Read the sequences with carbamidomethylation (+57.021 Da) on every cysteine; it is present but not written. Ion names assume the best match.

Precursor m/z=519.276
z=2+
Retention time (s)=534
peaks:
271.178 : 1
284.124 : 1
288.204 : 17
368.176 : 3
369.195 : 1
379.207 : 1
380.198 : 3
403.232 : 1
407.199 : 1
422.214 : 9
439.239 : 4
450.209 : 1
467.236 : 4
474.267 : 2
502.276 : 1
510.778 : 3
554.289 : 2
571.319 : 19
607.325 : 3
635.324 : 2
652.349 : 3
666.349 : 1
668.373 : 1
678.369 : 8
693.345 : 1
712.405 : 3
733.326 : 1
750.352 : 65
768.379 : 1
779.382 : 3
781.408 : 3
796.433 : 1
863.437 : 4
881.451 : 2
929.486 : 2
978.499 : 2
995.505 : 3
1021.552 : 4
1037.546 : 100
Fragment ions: {"288.204": "y2 +LR", "403.232": "y3 +D", "474.267": "y4 +A", "571.319": "y5 +P", "467.236": "b5", "635.324": "b7 +PA", "750.352": "b8 +D", "863.437": "b9 +L", "271.178": "y2-NH3", "554.289": "y5-NH3", "450.209": "b5-NH3", "733.326": "b8-NH3", "439.239": "a5", "1037.546": "prec", "284.124": "int PAD"}
Suggested sequence: GGD(-18.01)RVPADLR
Confidence: 0.45
Competing matches: GGD(-18.01)RVPADIR (0.45)
Precursor neutral mass: 1036.537 Da

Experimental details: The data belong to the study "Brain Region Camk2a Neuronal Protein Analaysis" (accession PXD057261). The material is from Mus musculus. Experimental condition: extract: BONCAT-labelled protein enrichment (DBCO beads). Peptides were produced with trypsin as the protease. Recorded on timsTOF Pro.